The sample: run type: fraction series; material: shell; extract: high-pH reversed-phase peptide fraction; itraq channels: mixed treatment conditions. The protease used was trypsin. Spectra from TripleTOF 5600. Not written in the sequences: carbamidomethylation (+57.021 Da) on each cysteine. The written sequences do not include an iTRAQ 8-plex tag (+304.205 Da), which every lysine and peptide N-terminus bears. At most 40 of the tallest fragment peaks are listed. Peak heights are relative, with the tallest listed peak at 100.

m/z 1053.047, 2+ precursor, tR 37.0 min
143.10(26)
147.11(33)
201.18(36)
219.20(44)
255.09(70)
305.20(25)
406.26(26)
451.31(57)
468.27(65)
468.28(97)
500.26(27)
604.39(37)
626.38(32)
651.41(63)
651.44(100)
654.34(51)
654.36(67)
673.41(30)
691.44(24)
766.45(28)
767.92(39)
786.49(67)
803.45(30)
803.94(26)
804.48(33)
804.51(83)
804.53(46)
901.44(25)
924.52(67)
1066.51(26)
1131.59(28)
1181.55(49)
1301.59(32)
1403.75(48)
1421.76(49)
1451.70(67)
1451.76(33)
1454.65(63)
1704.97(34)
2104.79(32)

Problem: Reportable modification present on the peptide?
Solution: Yep: deamidation on N9.

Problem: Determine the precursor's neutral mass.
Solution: M = (m/z − 1.00728) × 2 = 2104.079 Da.

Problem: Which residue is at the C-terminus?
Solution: K, lysine.

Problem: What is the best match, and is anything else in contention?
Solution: YWPWEDGTN[+0.9840]SLK
Confidence in the match: 0.99
Close rivals: n/a

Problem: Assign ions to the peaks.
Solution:
y3 +SLK 651.44
y4 +N[+0.9840] 766.45
y6 +GT 924.52
y10 1451.76
b1 +Y 468.28
b2 +W 654.36
b5 +PWE 1066.51
b6 +D 1181.55
b9 +GTN[+0.9840] 1454.65

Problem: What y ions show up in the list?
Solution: y3, y4, y6 and y10.

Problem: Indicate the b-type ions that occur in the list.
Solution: b1, b2, b5, b6 and b9.

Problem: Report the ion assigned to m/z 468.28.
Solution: At m/z 468.28 the ion is b1, which denotes the first residue (Y), charge 1+.